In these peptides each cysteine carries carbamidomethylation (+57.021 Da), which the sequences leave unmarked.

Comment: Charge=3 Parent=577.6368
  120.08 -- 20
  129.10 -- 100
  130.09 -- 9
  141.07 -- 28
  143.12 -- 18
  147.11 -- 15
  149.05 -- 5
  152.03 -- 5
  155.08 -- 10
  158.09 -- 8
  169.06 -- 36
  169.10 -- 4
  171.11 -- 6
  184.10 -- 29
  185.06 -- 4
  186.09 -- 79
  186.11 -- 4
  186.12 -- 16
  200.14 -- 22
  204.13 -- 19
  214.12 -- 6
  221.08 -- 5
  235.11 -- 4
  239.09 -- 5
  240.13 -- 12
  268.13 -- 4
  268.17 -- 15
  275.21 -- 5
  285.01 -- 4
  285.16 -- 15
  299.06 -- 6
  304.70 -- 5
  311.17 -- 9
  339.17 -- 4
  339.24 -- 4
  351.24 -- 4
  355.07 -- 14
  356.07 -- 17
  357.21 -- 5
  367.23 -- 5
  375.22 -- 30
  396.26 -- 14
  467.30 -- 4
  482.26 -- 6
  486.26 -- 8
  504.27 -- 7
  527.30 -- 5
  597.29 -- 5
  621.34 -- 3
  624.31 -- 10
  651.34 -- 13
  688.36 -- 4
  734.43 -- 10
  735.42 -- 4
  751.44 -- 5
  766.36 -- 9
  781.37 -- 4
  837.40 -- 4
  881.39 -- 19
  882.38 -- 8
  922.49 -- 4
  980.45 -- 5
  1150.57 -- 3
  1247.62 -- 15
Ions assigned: y1 at 147.11; y2 at 375.22; y3 at 504.27; y4 at 651.34; y5 at 766.36; y6 at 881.39; y7 at 980.45; y9 at 1150.57; y10 at 1247.62; y10^2+ at 624.31; y11^2+ at 688.36; b2 at 186.09; b3 at 285.16; b8 at 751.44; y1-H2O at 129.10; y1-NH3 at 130.09; y2-H2O at 357.21; y3-H2O at 486.26; b2-NH3 at 169.06; b3-NH3 at 268.13; b4-NH3 at 339.17; b7-NH3 at 621.34; b7-NH3^2+ at 311.17; b8-NH3 at 734.43; a2 at 158.09; internal VA-CO at 143.12; internal PG at 155.08; internal VA at 171.11; internal NV-CO at 186.12; internal AK at 200.14; internal NV at 214.12; internal PGL at 268.17; internal PGLV at 367.23; internal VAKP at 396.26; internal PGLVD at 482.26; internal PGLVDD at 597.29; immonium F at 120.08
Potential peptides:
- ANVAKPGLVDDFEK[+100.0160]K, 0.99
Modified residues: succinylation on K14; Elemental formula: C77H123N19O26; Monoisotopic mass: 1729.8887 Da; Mass error: -0.1 ppm; Share of listed intensity explained: 73%; Cleavages seen: 12 of 14; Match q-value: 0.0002; Protein: ATP synthase peripheral stalk subunit d, mitochondrial (Atp5pd, Q9DCX2); Taxon: Mus musculus

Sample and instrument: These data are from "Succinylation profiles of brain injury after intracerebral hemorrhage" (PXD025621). Organism: Mus musculus. Recorded for this sample: strain: C57BL/6; material: brain tissue; treatment: sham (saline injection); time: 3 days after surgery; extract: succinyllysine-enriched peptides. The digest was prepared with trypsin. Measured on Q Exactive HF (HCD).